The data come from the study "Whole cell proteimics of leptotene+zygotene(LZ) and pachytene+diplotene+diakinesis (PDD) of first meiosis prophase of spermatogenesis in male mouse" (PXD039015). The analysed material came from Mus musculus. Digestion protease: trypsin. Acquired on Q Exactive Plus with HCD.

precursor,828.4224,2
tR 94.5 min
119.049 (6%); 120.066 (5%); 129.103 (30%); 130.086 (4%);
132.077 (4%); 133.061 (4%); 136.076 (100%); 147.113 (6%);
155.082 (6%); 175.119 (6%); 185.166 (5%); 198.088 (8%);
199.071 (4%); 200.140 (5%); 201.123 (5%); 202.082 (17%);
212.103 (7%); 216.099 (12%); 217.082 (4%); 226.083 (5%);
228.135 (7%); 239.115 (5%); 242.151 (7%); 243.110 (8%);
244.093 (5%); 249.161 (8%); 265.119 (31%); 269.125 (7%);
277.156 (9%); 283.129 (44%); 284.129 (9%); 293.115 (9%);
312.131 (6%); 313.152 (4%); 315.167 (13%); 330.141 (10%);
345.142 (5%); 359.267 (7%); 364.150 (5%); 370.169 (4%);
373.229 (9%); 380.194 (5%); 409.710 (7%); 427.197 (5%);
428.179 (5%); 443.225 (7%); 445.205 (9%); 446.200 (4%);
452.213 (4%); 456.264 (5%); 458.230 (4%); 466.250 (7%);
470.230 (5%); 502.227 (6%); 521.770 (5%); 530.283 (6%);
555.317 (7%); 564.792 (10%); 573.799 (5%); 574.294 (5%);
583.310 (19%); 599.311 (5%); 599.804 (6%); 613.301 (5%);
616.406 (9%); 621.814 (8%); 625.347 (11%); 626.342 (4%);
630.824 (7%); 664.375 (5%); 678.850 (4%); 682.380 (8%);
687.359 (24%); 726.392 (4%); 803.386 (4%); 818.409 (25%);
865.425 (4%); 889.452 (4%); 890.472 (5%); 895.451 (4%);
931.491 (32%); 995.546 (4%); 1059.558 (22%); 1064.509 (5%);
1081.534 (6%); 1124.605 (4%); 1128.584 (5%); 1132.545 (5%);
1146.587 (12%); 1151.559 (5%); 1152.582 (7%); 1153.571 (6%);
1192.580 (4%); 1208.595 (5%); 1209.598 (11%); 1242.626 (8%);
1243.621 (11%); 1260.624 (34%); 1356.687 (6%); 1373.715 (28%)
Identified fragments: [(120.066, "y1"), (136.076, "imm Y"), (198.088, "internal TN-H2O"), (200.140, "internal NI-CO"), (202.082, "internal SN"), (216.099, "internal TN"), (226.083, "internal NE-H2O"), (228.135, "internal NI"), (242.151, "internal IQ"), (244.093, "internal NE"), (249.161, "internal IY-CO"), (265.119, "y2-H2O"), (277.156, "internal IY"), (283.129, "y2"), (312.131, "internal QSN-H2O"), (315.167, "internal SNI"), (330.141, "internal QSN"), (345.142, "internal TNE"), (373.229, "b3"), (409.710, "b7++"), (443.225, "internal IQSN"), (456.264, "b4-H2O"), (458.230, "internal TNEI"), (466.250, "b8++"), (521.770, "b9-NH3++"), (530.283, "b9++"), (564.792, "b10-H2O++"), (573.799, "b10++"), (621.814, "b11-H2O++"), (630.824, "b11++"), (678.850, "b12-NH3++"), (687.359, "b12++"), (818.409, "b7"), (931.491, "b8"), (1059.558, "b9"), (1064.509, "y9-NH3"), (1081.534, "y9"), (1128.584, "b10-H2O"), (1146.587, "b10"), (1242.626, "b11-H2O"), (1243.621, "b11-NH3"), (1260.624, "b11"), (1356.687, "b12-NH3"), (1373.715, "b12")]
Putative IDs:
1) KLMTTNEIQSNIYT, 0.99
Formula: C71H118N18O25S; Calculated monoisotopic mass: 1654.8236 Da; Explained intensity: 63%; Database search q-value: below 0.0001; From protein: Proteasome assembly chaperone 1 (Psmg1, Q9JK23); Organism: Mus musculus; Observed mass: 1654.830 Da; Order taken from the database: K1-M3, N6-E7